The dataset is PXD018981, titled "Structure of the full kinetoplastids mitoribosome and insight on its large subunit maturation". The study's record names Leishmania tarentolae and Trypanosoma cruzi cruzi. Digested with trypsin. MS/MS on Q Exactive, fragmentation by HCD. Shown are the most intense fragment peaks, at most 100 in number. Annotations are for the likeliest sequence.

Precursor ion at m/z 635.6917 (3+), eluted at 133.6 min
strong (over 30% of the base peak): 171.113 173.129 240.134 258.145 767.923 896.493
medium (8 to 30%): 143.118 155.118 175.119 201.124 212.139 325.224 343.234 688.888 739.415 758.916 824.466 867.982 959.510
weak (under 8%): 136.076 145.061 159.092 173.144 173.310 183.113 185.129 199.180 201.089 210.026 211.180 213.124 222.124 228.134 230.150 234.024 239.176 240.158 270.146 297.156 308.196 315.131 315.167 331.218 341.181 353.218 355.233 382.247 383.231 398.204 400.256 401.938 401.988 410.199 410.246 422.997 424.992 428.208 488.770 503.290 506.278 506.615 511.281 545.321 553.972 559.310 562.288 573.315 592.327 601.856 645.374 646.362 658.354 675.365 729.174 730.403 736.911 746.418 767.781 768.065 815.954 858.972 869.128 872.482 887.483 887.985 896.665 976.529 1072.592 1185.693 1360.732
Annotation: 175.119 is y1 +R, 331.218 is y2 +R, 562.288 is y4 +C(cam)A, 675.365 is y5 +L, 976.529 is y8 +STL, 488.770 is y8++, 601.856 is y10++ +LL, 645.374 is y11++ +S, 688.888 is y12++ +S, 739.415 is y13++ +T, 767.923 is y14++ +G, 824.466 is y15++ +L, 867.982 is y16++ +S, 896.493 is y17++ +G, 171.113 is b2 +LG, 258.145 is b3 +S, 872.482 is y7-NH3, 959.510 is y8-NH3, 1072.592 is y9-NH3, 730.403 is y13-H2O++, 758.916 is y14-H2O++, 815.954 is y15-NH3++, 858.972 is y16-H2O++, 887.483 is y17-H2O++, 887.985 is y17-NH3++, 240.134 is b3-H2O, 353.218 is b4-H2O, 143.118 is a2, 230.150 is a3, 145.061 is int. GS, 173.129 is int. SL-CO, 183.113 is int. SL-H2O, 201.124 is int. SL, 315.167 is int. GSLG
Potential peptides:
1. LGSLGTSSLLSTLLC(cam)ARR [99%]
Formula: C80H145N25O26S | Monoisotopic mass: 1904.0513 Da | Precursor error: +1.0 ppm | Explained intensity: 77% | Bonds covered: 13 of 17 | Protein match: Uncharacterized protein (LtaPh_2409100, A0A640KI98) | Species: Leishmania tarentolae | Neutral mass: 1904.053 Da